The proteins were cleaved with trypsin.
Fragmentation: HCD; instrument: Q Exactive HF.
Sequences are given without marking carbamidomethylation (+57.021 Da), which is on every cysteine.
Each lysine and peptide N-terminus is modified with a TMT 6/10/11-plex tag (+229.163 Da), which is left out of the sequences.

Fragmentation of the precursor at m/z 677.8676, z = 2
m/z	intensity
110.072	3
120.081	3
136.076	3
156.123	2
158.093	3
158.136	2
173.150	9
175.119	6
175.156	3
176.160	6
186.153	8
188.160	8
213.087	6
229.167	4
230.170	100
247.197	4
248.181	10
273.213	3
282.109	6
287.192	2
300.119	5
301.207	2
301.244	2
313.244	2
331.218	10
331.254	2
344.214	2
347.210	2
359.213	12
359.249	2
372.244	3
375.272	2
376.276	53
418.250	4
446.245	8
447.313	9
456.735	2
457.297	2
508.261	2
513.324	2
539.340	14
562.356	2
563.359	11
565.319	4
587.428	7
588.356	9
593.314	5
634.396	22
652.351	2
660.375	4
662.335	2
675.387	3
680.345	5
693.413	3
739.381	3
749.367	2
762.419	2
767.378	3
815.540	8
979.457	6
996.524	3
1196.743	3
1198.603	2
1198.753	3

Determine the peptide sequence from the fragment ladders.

The precursor ion (m/z 677.8676, charge 2+) has a neutral mass of 1353.721 Da.

y series, read from the C-terminus, starting from water plus a proton (19.018):
y1 376.276: +357.258 = K(+229.16)
y3 588.356: +212.080 = maybe D + P; order not shown
y4 675.387: +87.031 = S
y5 762.419: +87.032 = S
y7 996.524: +234.105 = maybe A + Y, or F + S, or H + P; order not shown
Mass difference, last y ion to MH+: 358.20 = E with the terminal +229.16

b ladder as read from the N-terminus, with a proton (1.007) as the base:
b1 359.213: +358.206 = E with the terminal +229.16
b2 446.245: +87.032 = S
b3 593.314: +147.069 = F
b4 680.345: +87.031 = S
b5 767.378: +87.033 = S
b7 979.457: +212.079 = maybe D + P; order not shown
MH+ - H2O - last b ion: 357.26 = K(+229.16)

What the steps support is ESFSS{212.079}K; they leave the rest open.

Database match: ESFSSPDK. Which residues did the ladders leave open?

PD accounts for the 212.079 gap (calc. 212.080).
Total: 1353.718 Da calculated, 1353.721 Da from the precursor.

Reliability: near certain
Explained peaks:
120.081 Imm-F
230.170 intact tag
282.109 SPD-H2O internal
300.119 SPD internal
331.218 a(1)
359.213 b(1)
359.249 y(1)-NH3
376.276 y(1)
418.250 a(2)
446.245 b(2)
565.319 a(3)
588.356 y(3)
593.314 b(3)
652.351 a(4)
662.335 b(4)-H2O
675.387 y(4)
680.345 b(4)
739.381 a(5)
749.367 b(5)-H2O
762.419 y(5)
767.378 b(5)
979.457 b(7)
996.524 y(7)